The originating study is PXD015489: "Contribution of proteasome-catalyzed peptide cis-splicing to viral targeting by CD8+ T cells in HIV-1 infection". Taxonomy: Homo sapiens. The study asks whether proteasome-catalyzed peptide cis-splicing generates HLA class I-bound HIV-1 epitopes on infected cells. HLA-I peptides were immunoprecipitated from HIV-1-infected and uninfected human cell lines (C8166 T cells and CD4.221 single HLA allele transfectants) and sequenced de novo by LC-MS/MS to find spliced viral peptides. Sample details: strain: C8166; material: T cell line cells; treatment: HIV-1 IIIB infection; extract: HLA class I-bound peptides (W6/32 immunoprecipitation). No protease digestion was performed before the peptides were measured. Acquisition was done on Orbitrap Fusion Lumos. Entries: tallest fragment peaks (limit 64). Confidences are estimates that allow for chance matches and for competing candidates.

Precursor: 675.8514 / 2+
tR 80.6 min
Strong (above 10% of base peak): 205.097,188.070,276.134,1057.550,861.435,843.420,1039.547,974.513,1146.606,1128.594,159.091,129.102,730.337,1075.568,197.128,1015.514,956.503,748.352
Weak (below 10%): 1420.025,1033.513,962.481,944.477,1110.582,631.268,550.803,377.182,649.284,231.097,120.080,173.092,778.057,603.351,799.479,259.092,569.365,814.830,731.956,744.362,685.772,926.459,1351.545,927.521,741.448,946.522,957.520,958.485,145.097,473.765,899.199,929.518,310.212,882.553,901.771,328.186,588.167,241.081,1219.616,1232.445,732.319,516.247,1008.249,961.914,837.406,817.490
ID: EEFKDVLLTAW - near certain, 99%
Modifications: none; Error: +1.1 ppm; Backbone bonds with an ion: 7 of 10; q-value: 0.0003; Neutral mass: 1349.688 Da; Order taken from the database: F3-D5
Ions assigned: immonium F (120.080); internal TA-CO (145.097); immonium W (159.091); internal TA (173.092); y1 (205.097); a2 (231.097); b2-H2O (241.081); b2 (259.092); y2 (276.134); internal DVL (328.186); y3 (377.182); b4-H2O (516.247); y5 (603.351); b5-H2O (631.268); b5 (649.284); b6-H2O (730.337); b6 (748.352); b7-H2O (843.420); b7 (861.435); y8-H2O (927.521); a8 (946.522); b8-H2O (956.503); b8 (974.513); b9-H2O (1057.550); b9 (1075.568); b10-H2O (1128.594); b10 (1146.606)